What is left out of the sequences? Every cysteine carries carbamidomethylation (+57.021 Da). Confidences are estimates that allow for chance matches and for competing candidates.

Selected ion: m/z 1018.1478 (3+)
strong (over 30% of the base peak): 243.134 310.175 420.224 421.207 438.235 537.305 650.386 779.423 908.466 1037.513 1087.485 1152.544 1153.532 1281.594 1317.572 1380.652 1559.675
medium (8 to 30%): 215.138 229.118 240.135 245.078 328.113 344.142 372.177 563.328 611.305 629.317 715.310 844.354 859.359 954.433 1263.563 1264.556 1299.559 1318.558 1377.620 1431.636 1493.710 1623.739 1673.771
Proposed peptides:
1. EKEELDDLDTELELVEDEEELVQYK - 99%
Elemental formula: C131H206N28O55; Calculated mass: 3051.4183 Da; Mass error: +1.1 ppm; Share of listed intensity explained: 86%; Bond coverage: 15 of 24; Protein's organism: Sordaria macrospora; Measured neutral mass: 3051.422 Da
Fragment annotation: 215.14 (int. EL-CO), 229.12 (int. LD), 240.14 (b2-H2O), 243.13 (int. EL), 245.08 (int. ED), 310.18 (y2), 344.14 (int. LDD), 372.18 (int. EEL), 420.22 (y3-H2O), 421.21 (y3-NH3), 438.24 (y3), 537.31 (y4), 611.31 (b5-H2O), 629.32 (b5), 650.39 (y5), 779.42 (y6), 859.36 (b7), 908.47 (y7), 954.43 (b8-H2O), 1037.51 (y8), 1087.49 (b9), 1152.54 (y9), 1263.56 (y10-H2O), 1264.56 (y10-NH3), 1281.59 (y10), 1299.56 (b11-H2O), 1317.57 (b11), 1380.65 (y11), 1493.71 (y12), 1559.68 (b13)

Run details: The sample analysed here came from Sordaria macrospora. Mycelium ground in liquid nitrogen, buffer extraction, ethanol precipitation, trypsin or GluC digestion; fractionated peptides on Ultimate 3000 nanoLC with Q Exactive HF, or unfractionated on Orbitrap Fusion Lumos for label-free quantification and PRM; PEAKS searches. Sample details: strain: R19027 (wild type); genotype: wild type; genome: PRJNA391581; material: mycelium; time: 7 days; medium: BMM liquid medium; method: trypsin digestion, pH 8. enzyme=trypsin.